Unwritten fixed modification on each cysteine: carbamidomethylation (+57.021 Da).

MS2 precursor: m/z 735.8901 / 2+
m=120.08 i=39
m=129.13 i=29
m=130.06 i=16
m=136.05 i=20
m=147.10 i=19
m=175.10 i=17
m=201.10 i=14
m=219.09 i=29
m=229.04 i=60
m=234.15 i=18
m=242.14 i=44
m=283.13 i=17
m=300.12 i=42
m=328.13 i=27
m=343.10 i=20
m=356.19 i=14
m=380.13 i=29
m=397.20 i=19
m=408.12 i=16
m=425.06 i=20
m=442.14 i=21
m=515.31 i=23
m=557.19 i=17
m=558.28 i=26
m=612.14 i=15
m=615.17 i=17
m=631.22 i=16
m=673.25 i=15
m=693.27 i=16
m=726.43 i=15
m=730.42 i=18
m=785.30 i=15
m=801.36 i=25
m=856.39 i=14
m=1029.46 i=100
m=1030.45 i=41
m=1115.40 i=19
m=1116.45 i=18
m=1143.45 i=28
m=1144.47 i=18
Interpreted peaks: y1-H2O+ at 129.13, y1+ at 147.10, a3+ at 201.10, b3+ at 229.04, y2+ at 234.15, a4+ at 300.12, b4+ at 328.13, b5-NH3+ at 425.06, b5+ at 442.14, y10++ at 515.31, y6+ at 631.22, y7+ at 730.42, y8+ at 801.36, y10+ at 1029.46, y10+ M+1 at 1030.45, y11+ at 1143.45, y11+ M+1 at 1144.47
Candidate sequences:
1. GGNVNPMAVNVAISK, probability 99%
Formula: C62H107N19O20S; Bond coverage: 8 of 14; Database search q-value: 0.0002; Protein: Protein Gawky (gw, Q8SY33); Protein positions: 772-786; Protein's organism: Drosophila melanogaster; Precursor neutral mass: 1469.766 Da; Stretches of unproven order: G1-N3, P6-M7, N10-I13

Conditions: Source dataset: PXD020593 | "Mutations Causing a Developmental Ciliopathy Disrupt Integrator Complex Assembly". The study's record names Drosophila melanogaster and Homo sapiens. Cleavage enzyme: trypsin. Spectra were acquired on Orbitrap Fusion. Fragments were measured at unit resolution, so match them within 0.5 m/z.